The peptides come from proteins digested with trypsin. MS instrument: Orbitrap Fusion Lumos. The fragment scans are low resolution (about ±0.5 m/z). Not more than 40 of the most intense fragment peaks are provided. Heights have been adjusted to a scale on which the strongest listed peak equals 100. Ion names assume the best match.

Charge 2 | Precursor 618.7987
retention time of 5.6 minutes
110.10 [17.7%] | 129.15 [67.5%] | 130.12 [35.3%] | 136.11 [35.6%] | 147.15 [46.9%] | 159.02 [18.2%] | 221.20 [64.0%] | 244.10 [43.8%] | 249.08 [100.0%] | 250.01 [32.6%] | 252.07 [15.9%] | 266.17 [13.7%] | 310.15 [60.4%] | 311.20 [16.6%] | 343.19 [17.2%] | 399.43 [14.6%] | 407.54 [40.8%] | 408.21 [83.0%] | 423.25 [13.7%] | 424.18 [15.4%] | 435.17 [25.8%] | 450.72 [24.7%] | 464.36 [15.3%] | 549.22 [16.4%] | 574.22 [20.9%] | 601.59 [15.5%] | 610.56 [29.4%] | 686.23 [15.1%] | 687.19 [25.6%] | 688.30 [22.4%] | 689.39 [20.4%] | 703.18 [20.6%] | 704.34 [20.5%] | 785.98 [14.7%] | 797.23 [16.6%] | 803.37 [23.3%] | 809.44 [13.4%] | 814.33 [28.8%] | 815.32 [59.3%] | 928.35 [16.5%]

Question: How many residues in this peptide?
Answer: 9 residues.

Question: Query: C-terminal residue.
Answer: Lysine, written K.

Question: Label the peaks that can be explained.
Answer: b2 249.08; y1-H2O 129.15; a2 221.20; y2 310.15; y1 147.15; immonium Y 136.11; b6 814.33; b3 435.17; immonium W 159.02; immonium H 110.10; b6-NH3 797.23; b4 549.22; b7 2+ 464.36; b5 686.23; y3 423.25

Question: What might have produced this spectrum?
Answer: [Gln->pyro-Glu]-QHWNHQLYK
Confidence in the match: firm
Other possibilities: -

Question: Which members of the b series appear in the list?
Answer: b2, b3, b4, b5, b6 and b7.

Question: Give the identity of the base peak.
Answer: The annotation at m/z 249.08 is b2, which stands for the first 2 residues (QH), charge 1+.

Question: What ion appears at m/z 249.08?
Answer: Peak at m/z 249.08, assigned b2: the first 2 residues (QH), charge 1+.